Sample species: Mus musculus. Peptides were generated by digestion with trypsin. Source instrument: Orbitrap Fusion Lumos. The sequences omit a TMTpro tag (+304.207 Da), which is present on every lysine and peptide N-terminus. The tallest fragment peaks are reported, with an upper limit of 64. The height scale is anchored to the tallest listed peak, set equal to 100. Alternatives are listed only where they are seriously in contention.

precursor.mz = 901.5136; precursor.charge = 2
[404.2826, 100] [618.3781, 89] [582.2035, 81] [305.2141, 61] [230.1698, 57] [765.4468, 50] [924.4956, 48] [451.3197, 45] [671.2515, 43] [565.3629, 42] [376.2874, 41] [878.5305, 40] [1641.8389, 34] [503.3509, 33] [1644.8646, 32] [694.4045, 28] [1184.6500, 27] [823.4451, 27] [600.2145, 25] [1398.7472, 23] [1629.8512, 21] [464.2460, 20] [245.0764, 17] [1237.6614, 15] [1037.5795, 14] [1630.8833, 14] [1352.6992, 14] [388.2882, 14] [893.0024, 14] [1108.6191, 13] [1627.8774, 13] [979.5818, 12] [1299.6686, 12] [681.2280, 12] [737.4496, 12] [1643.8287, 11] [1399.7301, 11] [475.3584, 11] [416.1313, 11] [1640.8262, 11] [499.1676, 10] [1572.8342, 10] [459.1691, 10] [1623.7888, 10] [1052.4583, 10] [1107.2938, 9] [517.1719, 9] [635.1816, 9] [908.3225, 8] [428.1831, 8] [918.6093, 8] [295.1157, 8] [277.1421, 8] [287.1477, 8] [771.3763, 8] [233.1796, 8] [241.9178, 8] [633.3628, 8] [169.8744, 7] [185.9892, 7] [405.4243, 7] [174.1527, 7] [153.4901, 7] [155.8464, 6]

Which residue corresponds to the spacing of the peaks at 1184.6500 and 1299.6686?
The residue mass of aspartate (D) is 115.0269, which matches the gap of 115.0186.

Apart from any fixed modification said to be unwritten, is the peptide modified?
No modification to report.

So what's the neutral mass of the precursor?
1801.013 Da = 2 × (m/z − 1.00728).

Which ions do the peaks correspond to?
mz,ion
305.2141,whole tag
376.2874,a1+
404.2826,b1+
451.3197,y1+
475.3584,a2+
503.3509,b2+
565.3629,y2+
618.3781,b3+
694.4045,y3+
737.4496,a4+
765.4468,b4+
823.4451,y4+
878.5305,b5+
893.0024,prec-NH3++
924.4956,y5+
979.5818,b6+
1037.5795,y6+
1108.6191,b7+
1184.6500,y7+
1237.6614,b8+
1299.6686,y8+
1398.7472,y9+

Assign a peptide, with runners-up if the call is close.
VVDFLTEENK (0.99)

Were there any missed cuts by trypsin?
Missed sites: 0.